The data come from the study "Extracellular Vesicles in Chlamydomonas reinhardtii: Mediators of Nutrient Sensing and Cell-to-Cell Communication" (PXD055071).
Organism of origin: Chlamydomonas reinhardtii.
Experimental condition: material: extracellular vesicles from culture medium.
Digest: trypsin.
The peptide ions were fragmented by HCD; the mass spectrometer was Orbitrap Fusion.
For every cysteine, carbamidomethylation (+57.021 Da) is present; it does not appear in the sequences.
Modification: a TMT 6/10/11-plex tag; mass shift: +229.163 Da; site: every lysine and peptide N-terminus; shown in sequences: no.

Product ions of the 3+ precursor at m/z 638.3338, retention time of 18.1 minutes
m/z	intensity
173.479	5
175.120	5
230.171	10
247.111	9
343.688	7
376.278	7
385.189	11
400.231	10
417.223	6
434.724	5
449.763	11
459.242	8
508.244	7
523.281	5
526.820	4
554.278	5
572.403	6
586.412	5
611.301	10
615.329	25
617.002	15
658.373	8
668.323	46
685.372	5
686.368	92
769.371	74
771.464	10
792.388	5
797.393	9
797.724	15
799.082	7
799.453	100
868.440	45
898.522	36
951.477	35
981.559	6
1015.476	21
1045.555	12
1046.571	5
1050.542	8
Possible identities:
#1 NDVGALVM(+15.99)VTGGHNAGR (prob. 99%)
PTMs: oxidation on M8; Molecular formula: C76[13C]4H134N25[15N]O26S; Mass error: +0.4 ppm; Explained intensity: 85%; Bond coverage: 12 of 16; Protein: 40S ribosomal protein S4 (CHLRE_06g308250v5, A8IMP6); Residues: 175-191; Protein's organism: Chlamydomonas reinhardtii; Precursor neutral mass: 1911.980 Da
Fragment matches: 175.120: y(1), 230.171: cleaved tag, 247.111: int(VM(+15.99)), 385.189: y(8) 2+, 417.223: y(4), 434.724: y(9) 2+, 459.242: b(2), 508.244: y(10) 2+, 554.278: y(5), 611.301: y(6), 615.329: b(4), 617.002: precursor-CH4SO 3+, 658.373: a(5), 668.323: y(7), 686.368: b(5), 769.371: y(8), 797.393: b(14)-NH3 2+, 799.453: b(6), 868.440: y(9), 898.522: b(7), 951.477: y(10)-CH4SO, 981.559: b(8)-CH4SO, 1015.476: y(10), 1045.555: b(8), 1050.542: y(11)-CH4SO